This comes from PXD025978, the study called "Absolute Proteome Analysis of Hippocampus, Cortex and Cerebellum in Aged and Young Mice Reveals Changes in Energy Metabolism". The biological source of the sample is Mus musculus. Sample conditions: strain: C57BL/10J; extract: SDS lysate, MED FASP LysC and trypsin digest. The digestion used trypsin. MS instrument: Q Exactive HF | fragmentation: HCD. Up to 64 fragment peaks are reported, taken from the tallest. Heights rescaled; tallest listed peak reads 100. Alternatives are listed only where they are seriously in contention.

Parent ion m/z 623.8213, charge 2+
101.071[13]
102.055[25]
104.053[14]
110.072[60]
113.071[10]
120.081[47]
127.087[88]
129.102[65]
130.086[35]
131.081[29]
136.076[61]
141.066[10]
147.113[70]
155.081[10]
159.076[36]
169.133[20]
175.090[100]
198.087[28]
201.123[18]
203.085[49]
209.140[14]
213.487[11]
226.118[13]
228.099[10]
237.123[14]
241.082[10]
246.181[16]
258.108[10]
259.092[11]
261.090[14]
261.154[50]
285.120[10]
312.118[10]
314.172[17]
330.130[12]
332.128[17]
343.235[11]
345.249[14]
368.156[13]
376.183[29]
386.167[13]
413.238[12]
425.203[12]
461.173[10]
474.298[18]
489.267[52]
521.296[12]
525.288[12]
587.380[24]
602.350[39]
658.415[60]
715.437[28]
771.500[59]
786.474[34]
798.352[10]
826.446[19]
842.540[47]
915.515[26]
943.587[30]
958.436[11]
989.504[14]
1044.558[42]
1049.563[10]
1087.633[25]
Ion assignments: 147.113 (y1 +K) | 261.154 (y2 +N) | 376.183 (y3 +D) | 489.267 (y4 +L) | 602.350 (y5 +I) | 715.437 (y6 +L) | 786.474 (y7 +A) | 915.515 (y8 +E) | 1044.558 (y9 +E) | 203.085 (b2 +AM) | 332.128 (b3 +E) | 461.173 (b4 +E) | 129.102 (y1-18) | 130.086 (y1-17) | 175.090 (a2) | 312.118 (int. EEA-18) | 314.172 (int. EAL) | 330.130 (int. EEA) | 102.055 (Imm-E) | 104.053 (Imm-M)
Sequence: AMEEALILDNK 99%
PTMs: none
Calculated mass: 1245.6275 Da
Backbone bonds with an ion: 9 of 10
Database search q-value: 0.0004
Source protein: Spectrin alpha chain, non-erythrocytic 1 (Sptan1, P16546)
Protein's organism: Mus musculus
Observed mass: 1245.628 Da
Order not fixed by the main ion series: A1-M2